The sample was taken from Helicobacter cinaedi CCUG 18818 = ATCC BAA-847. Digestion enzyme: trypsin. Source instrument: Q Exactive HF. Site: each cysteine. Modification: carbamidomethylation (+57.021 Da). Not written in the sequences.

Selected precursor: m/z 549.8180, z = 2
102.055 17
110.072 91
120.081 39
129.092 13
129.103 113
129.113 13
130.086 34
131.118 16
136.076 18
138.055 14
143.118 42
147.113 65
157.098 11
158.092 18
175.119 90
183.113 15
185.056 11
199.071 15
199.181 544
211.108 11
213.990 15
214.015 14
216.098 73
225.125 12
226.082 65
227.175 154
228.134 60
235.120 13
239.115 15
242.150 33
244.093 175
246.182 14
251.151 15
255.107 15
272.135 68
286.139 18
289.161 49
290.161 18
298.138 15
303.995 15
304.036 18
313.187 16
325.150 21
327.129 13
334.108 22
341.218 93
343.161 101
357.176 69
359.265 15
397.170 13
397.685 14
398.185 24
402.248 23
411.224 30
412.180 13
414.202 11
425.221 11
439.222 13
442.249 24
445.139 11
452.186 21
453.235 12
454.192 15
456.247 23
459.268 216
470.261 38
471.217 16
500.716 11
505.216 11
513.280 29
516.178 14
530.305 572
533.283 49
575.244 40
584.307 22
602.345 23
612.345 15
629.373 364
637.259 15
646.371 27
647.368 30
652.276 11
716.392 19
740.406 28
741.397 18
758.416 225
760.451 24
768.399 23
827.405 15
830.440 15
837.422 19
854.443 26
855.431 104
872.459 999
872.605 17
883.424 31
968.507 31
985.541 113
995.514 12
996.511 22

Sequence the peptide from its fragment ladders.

For the precursor at m/z 549.8180 in charge state 2+, the neutral mass is 1097.621 Da.

Beginning at water plus a proton (19.018), read the y ions from the C-terminus:
y1 175.119: +156.101 = R
y2 289.161: +114.042 = N
y3 402.248: +113.087 = L/I
y4 459.268: +57.020 = G
y5 530.305: +71.037 = A
y6 629.373: +99.068 = V
y7 758.416: +129.043 = E
y8 872.459: +114.043 = N
y9 985.541: +113.082 = L/I
End of the y ladder to MH+: 113.09 = L/I

b series, N-terminal residue first, counted from a proton (1.007):
b2 227.175: +226.168 = a mass that would fit L/I + L/I
b3 341.218: +114.043 = N
b4 470.261: +129.043 = E

The peptide assignment is IINEVAGINR, for which the calculated mass is 1097.619 Da. Caveat: nothing in these steps tells L from I.

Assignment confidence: almost certain
Peak assignments: 175.119 -> y1 | 289.161 -> y2 | 402.248 -> y3 | 459.268 -> y4 | 530.305 -> y5 | 629.373 -> y6 | 758.416 -> y7 | 872.459 -> y8 | 985.541 -> y9 | 227.175 -> b2 | 341.218 -> b3 | 470.261 -> b4 | 158.092 -> y1-NH3 | 272.135 -> y2-NH3 | 513.280 -> y5-NH3 | 612.345 -> y6-NH3 | 740.406 -> y7-H2O | 854.443 -> y8-H2O | 855.431 -> y8-NH3 | 968.507 -> y9-NH3 | 453.235 -> b4-NH3 | 199.181 -> a2 | 216.098 -> internal NE-CO | 226.082 -> internal NE-H2O | 228.134 -> internal IN | 242.150 -> internal AGI | 244.093 -> internal NE | 325.150 -> internal NEV-H2O | 343.161 -> internal NEV | 357.176 -> internal INE | 414.202 -> internal NEVA | 456.247 -> internal INEV | 102.055 -> imm E | 129.113 -> imm R